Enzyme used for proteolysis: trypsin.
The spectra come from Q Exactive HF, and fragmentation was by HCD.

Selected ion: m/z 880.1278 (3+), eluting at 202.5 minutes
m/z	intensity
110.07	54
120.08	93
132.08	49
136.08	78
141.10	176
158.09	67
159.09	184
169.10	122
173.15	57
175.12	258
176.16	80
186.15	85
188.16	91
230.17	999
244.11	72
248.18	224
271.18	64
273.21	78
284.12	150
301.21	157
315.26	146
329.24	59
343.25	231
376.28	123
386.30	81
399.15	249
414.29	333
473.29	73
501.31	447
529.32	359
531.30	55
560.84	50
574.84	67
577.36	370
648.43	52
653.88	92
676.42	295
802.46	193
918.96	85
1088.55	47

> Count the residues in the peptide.
19 residues long.

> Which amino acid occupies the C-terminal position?
R = arginine.

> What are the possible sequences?
[TMT6plex]-LADK[TMT6plex]DFWSEGNDATVGWLR (99%)

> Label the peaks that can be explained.
- imm. F, 120.08
- y1-NH3, 158.09
- imm. W, 159.09
- y1, 175.12
- whole tag, 230.17
- internal GW, 244.11
- y2-NH3, 271.18
- a1, 315.26
- b1, 343.25
- a2, 386.30
- b2, 414.29
- internal DK[TMT6plex], 473.29
- b5^2+, 501.31
- b3, 529.32
- y4, 531.30
- b6^2+, 574.84
- y7, 802.46
- b12^2+, 918.96
- y10, 1088.55

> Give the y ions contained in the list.
y1, y4, y7 and y10.

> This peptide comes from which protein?
Light harvesting protein (Lhcf20_1, R1DTF1), residues 57 to 75 (shared; other genes: 1).

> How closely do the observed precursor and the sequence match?
The m/z calculates to 880.1270, so the error is +0.9 ppm.